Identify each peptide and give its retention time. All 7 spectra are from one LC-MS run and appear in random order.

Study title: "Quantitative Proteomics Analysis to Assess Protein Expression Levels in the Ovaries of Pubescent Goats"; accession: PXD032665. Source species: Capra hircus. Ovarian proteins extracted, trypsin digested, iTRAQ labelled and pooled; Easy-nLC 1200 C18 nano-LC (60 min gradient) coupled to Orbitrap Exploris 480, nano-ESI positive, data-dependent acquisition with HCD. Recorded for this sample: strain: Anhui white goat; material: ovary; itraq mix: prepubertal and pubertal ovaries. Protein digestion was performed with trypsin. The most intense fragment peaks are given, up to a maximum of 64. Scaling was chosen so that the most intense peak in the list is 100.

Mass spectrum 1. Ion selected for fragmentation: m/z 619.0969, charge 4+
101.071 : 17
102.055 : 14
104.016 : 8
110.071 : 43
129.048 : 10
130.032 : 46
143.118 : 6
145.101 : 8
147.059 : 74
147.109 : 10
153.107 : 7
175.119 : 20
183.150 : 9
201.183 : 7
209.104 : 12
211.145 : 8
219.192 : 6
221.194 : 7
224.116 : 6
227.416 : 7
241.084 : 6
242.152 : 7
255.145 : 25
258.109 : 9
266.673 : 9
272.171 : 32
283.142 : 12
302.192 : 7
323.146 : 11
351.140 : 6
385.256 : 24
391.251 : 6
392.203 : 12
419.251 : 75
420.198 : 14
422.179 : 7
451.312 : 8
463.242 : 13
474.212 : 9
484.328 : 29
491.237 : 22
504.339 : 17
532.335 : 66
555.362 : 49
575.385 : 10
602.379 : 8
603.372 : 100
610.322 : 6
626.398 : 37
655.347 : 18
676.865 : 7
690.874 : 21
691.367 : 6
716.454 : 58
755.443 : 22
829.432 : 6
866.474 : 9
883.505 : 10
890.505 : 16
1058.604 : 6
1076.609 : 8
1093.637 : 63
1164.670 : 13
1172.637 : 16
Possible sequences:
#1 (itraq8)-NLALC(pam)PANHAPLQEAAVIPR (fairly high, 90%)
Assignments: 101.071 Imm-Q | 102.055 Imm-E | 110.071 Imm-H | 175.119 y1 | 183.150 int(PL-28) | 209.104 int(HA) | 211.145 int(PL) | 255.145 y2-17 | 258.109 int(QE) | 272.171 y2 | 283.142 int(PAN) | 323.146 int(ANH) | 385.256 y3 | 419.251 b1 | 420.198 int(PANH) | 484.328 y4 | 491.237 int(PANHA) | 504.339 a2 | 532.335 b2 | 555.362 y5 | 575.385 a3 | 603.372 b3 | 610.322 int(PLQEAA) | 626.398 y6 | 655.347 b9^2 | 690.874 b10^2 | 716.454 b4 | 755.443 y7 | 866.474 y8-17 | 883.505 y8 | 890.505 b5 | 1058.604 b7 | 1076.609 y10-17 | 1093.637 y10 | 1164.670 y11 | 1172.637 b8
RT: 44.0 min

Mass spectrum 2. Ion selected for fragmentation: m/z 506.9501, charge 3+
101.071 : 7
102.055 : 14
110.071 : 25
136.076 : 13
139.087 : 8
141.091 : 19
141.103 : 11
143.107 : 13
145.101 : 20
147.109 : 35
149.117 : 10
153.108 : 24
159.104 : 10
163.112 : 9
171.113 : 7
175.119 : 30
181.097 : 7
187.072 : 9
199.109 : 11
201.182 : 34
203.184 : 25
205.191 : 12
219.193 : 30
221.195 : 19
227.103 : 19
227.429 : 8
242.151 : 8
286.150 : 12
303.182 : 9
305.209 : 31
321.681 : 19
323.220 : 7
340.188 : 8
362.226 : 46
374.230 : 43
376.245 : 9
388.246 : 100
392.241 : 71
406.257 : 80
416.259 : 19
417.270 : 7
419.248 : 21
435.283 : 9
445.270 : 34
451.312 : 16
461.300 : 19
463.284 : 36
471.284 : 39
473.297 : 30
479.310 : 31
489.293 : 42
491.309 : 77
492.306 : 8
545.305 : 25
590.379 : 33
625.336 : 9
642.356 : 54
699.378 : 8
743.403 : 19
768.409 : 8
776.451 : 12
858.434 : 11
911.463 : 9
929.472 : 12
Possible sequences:
#1 (itraq8)-SVVADTPELQR (high, 99%)
Assignments: 101.071 Imm-Q | 102.055 Imm-E | 175.119 y1 | 286.150 y2-17 | 303.182 y2 | 321.681 y5^2 | 340.188 int(PEL) | 392.241 b1 | 416.259 y3 | 473.297 b2-18 | 491.309 b2 | 545.305 y4 | 590.379 b3 | 625.336 y5-17 | 642.356 y5 | 743.403 y6 | 776.451 b5 | 858.434 y7 | 911.463 y8-18 | 929.472 y8
RT: 33.8 min

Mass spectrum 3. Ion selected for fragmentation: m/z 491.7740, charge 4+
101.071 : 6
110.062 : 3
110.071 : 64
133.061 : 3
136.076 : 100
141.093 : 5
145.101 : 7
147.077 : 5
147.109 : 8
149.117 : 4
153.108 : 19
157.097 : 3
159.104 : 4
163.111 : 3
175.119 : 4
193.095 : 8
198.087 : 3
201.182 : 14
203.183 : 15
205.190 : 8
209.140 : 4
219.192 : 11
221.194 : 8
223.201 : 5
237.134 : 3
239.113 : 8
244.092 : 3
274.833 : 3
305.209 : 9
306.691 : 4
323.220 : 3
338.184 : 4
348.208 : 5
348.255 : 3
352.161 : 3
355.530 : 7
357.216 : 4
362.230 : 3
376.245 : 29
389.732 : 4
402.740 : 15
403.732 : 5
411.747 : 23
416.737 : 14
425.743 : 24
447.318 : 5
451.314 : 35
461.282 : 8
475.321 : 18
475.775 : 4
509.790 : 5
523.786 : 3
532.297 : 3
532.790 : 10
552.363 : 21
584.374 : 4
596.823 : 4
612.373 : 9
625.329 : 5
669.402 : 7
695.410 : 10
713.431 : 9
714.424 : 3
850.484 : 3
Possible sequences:
#1 (itraq8)-AVHTHVN(deam)QGYTK(itraq8) (fairly high, 90%)
Assignments: 101.071 Imm-Q | 110.071 Imm-H | 136.076 Imm-Y | 209.140 int(VH-28) | 237.134 int(VH) | 239.113 int(HT) | 244.092 int(N(deam)Q) | 305.209 whole tag | 306.691 b3^2 | 338.184 int(VHT) | 348.208 b4-18^2 | 348.255 a1 | 352.161 int(HVN(deam)) | 355.530 b7^3 | 357.216 b4^2 | 376.245 b1 | 416.737 b5-18^2 | 425.743 b5^2 | 447.318 a2 | 451.314 y1 | 475.321 b2 | 523.786 b7-18^2 | 532.790 b7^2 | 552.363 y2 | 584.374 a3 | 596.823 b8^2 | 612.373 b3 | 625.329 b9^2 | 695.410 b4-18 | 713.431 b4 | 850.484 b5
RT: 22.9 min

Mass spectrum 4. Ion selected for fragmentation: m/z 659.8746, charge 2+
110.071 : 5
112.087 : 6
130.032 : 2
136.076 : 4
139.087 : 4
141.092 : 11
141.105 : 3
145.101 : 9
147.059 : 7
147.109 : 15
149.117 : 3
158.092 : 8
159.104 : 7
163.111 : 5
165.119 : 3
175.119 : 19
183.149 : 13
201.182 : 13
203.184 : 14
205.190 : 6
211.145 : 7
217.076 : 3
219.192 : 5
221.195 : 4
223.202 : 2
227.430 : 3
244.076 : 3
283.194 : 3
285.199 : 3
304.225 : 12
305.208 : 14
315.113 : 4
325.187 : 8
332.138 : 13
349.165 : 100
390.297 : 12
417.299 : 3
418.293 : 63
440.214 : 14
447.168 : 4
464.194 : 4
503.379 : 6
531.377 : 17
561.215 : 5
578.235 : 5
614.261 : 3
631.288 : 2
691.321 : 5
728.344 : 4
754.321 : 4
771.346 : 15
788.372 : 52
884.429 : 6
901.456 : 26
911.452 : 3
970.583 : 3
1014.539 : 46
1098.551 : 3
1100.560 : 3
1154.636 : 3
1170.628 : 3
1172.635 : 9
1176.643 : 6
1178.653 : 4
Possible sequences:
#1 (itraq8)-LLPLNDC(pam)R (fairly high, 90%)
Assignments: 112.087 Imm-R-17 | 158.092 y1-17 | 175.119 y1 | 183.149 int(LP-28) | 211.145 int(LP) | 325.187 int(PLN) | 332.138 y2-17 | 349.165 y2 | 390.297 a1 | 418.293 b1 | 440.214 int(PLND) | 447.168 y3-17 | 464.194 y3 | 503.379 a2 | 531.377 b2 | 561.215 y4-17 | 578.235 y4 | 614.261 int(PLNDC(pam)) | 691.321 y5 | 771.346 y6-17 | 788.372 y6 | 884.429 y7-17 | 901.456 y7 | 970.583 b6
RT: 41.4 min

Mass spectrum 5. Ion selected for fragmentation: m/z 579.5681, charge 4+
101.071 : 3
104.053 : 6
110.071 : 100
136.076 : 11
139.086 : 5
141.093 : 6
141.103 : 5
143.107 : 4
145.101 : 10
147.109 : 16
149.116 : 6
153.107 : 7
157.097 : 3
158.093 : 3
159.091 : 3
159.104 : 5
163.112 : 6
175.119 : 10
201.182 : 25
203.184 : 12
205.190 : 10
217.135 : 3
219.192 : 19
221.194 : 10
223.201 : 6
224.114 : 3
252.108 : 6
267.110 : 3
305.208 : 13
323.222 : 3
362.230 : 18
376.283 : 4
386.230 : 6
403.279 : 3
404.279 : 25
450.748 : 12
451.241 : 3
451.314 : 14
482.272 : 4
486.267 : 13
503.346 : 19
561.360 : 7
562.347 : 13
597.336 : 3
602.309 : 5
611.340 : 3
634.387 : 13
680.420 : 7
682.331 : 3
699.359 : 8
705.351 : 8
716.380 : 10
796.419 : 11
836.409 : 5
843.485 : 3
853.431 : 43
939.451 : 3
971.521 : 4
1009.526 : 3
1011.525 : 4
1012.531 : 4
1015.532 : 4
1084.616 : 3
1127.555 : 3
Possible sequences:
#1 (itraq8)-VVMHEALHNHYTQK(itraq8) (high, 99%)
Assignments: 101.071 Imm-Q | 104.053 Imm-M | 110.071 Imm-H | 136.076 Imm-Y | 224.114 int(HN-28) | 252.108 int(HN) | 267.110 int(HE) | 376.283 a1 | 386.230 b4^2 | 404.279 b1 | 450.748 b5^2 | 451.314 y1 | 486.267 b6^2 | 503.346 b2 | 561.360 y2-18 | 562.347 y2-17 | 611.340 b8^2 | 634.387 b3 | 680.420 y3 | 843.485 y4 | 971.521 b6 | 1084.616 b7
RT: 29.6 min

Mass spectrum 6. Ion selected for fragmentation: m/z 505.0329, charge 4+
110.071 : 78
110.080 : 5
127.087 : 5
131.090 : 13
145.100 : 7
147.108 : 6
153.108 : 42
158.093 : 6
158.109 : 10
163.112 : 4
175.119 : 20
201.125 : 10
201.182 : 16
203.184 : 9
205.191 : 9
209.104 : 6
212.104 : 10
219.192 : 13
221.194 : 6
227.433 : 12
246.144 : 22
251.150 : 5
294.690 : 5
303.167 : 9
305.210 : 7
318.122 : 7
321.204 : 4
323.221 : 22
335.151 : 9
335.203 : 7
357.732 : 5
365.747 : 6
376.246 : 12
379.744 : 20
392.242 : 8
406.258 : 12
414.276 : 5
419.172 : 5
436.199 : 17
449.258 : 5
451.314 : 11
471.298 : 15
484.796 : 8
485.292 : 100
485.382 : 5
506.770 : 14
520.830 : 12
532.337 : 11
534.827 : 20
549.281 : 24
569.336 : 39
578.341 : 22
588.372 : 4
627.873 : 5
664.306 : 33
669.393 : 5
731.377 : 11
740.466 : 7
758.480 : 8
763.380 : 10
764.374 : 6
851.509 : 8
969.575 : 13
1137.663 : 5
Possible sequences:
#1 (itraq8)-RVPTPNVSVVDLTC(cam)R (high, 99%)
Assignments: 158.093 y1-17 | 175.119 y1 | 212.104 int(PN) | 305.210 whole tag | 318.122 y2-17 | 335.151 y2 | 379.744 b4^2 | 419.172 y3-17 | 436.199 y3 | 485.292 b6^2 | 534.827 b7^2 | 549.281 y4 | 569.336 b8-18^2 | 578.341 b8^2 | 627.873 b9^2 | 664.306 y5 | 740.466 b4-18 | 758.480 b4 | 763.380 y6 | 969.575 b6 | 1137.663 b8-18
RT: 41.2 min

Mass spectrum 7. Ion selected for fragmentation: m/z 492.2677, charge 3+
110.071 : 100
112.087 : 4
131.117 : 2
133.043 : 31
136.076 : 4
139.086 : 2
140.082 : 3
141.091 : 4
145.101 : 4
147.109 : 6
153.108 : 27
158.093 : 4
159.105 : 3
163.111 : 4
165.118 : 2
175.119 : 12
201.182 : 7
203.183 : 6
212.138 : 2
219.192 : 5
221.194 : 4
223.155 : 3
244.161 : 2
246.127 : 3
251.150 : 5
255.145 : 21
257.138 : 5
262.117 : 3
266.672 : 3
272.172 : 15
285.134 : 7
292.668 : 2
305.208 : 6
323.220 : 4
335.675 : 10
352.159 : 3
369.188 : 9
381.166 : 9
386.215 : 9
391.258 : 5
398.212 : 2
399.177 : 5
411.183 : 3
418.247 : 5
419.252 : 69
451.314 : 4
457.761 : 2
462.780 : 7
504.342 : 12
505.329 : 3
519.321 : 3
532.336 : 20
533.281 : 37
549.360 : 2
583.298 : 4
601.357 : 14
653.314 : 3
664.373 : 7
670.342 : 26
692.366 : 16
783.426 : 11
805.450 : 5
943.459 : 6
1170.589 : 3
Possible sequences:
#1 (itraq8)-NLC(cam)LHFNPR (high, 99%)
Assignments: 110.071 Imm-H | 112.087 Imm-R-17 | 133.043 Imm-C(cam) | 158.093 y1-17 | 175.119 y1 | 223.155 int(LH-28) | 251.150 int(LH) | 255.145 y2-17 | 257.138 int(HF-28) | 262.117 int(FN) | 272.172 y2 | 285.134 int(HF) | 335.675 y5^2 | 369.188 y3-17 | 386.215 y3 | 391.258 a1 | 399.177 int(HFN) | 411.183 int(C(cam)LH) | 419.252 b1 | 504.342 a2 | 532.336 b2 | 533.281 y4 | 653.314 y5-17 | 664.373 a3 | 670.342 y5 | 692.366 b3 | 783.426 y6 | 805.450 b4 | 943.459 y7
RT: 36.2 min